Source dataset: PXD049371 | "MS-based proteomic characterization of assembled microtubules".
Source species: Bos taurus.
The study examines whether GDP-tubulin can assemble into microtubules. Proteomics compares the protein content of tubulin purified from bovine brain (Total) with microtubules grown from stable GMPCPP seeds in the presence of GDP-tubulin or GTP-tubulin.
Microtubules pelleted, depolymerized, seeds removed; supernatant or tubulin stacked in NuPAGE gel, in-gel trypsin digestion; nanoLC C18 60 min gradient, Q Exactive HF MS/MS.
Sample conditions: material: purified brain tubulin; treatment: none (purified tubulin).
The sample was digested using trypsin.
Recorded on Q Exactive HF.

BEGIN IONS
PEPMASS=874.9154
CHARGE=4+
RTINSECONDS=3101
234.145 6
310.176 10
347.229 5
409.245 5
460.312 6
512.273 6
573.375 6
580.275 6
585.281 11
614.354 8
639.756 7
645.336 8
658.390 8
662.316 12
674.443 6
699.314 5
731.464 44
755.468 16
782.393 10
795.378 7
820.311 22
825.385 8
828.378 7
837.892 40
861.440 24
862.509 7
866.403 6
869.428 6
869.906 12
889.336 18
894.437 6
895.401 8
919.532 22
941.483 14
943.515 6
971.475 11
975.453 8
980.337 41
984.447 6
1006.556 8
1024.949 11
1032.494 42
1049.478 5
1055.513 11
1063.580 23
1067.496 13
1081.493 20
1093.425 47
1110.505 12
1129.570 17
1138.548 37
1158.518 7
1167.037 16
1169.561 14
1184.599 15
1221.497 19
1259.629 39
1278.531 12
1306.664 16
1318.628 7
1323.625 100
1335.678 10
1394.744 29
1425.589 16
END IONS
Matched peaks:
- 234.145: y2
- 347.229: y3
- 460.312: y4
- 639.756: b11²⁺
- 674.443: y6
- 731.464: y7
- 820.311: b7
- 862.509: y8
- 919.532: y9
- 980.337: b8
- 1006.556: y10
- 1024.949: b17²⁺
- 1063.580: y11
- 1081.493: b18²⁺
- 1093.425: b9
- 1129.570: y23-H2O²⁺
- 1158.518: b21-NH3²⁺
- 1167.037: b21²⁺
- 1221.497: b10
- 1278.531: b11
- 1335.678: y15
- 1425.589: b12
Suggested sequence: KEAESC[Carbamidomethyl]DC[Carbamidomethyl]LQGFQLTH[Carbamidomethyl]SLGGGTGSGMGTLLISK (moderate)